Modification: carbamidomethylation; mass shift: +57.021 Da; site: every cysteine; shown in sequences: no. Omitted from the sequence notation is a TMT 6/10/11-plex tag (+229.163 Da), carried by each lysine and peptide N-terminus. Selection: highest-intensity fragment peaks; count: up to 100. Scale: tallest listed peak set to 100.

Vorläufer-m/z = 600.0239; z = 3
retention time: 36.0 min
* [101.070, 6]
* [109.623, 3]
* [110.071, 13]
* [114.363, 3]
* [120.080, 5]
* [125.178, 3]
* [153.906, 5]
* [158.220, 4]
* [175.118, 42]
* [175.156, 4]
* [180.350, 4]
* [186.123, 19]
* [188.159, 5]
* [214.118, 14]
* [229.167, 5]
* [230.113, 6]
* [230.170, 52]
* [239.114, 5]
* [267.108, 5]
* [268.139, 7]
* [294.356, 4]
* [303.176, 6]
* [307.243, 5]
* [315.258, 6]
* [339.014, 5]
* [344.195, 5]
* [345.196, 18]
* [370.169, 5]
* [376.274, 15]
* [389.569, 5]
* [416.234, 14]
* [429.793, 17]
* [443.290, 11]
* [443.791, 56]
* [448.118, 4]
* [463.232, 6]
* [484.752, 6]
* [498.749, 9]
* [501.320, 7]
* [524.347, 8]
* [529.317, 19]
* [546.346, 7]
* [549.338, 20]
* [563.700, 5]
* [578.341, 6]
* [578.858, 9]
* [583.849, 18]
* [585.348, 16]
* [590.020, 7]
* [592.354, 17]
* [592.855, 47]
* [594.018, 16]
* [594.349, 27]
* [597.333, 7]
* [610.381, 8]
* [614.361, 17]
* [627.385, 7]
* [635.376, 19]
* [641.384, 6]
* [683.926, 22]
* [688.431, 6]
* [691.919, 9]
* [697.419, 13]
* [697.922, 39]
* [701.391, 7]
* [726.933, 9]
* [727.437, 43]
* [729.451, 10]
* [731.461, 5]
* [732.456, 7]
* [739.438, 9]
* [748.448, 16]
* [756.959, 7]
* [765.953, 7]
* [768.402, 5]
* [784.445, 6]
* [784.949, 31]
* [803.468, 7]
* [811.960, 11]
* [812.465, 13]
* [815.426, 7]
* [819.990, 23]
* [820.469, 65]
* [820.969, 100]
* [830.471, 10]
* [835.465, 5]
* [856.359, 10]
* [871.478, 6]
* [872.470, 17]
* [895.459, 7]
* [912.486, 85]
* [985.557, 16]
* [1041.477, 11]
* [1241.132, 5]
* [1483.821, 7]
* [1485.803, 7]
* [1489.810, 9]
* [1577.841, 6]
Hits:
- DALKPNSPLTQR | high, 99%
Elemental formula: C73[13C]8H138N20[15N]2O23 | Monoisotopic mass: 1797.0514 Da | Error: -0.9 ppm | Intensity explained: 45% | Bond coverage: 10 of 11 | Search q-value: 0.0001 | From protein: Tetratricopeptide repeat protein 38 (TTC38, A0ABI8A2Z4) | Protein's organism: Felis catus | Neutral mass: 1797.050 Da
Fragment matches: imm Q 101.07, y1 175.12, TQ internal 230.11, intact tag 230.17, y2 303.18, b1 345.20, b2 416.23, b4^2 443.79, a3 501.32, b3 529.32, b6^2 549.34, b7-18^2 583.85, b7^2 592.86, precursor-18^3 594.02, precursor-17^3 594.35, y5-17 597.33, y5 614.36, y9^2 635.38, b8^2 641.38, y10^2 691.92, b9^2 697.92, y6 701.39, y11^2 727.44, b10-18^2 739.44, b10^2 748.45, b11-18^2 803.47, y8-17 895.46, y8 912.49

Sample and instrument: Material from Felis catus was analysed. The digest was prepared with trypsin. MS instrument: Orbitrap Fusion Lumos.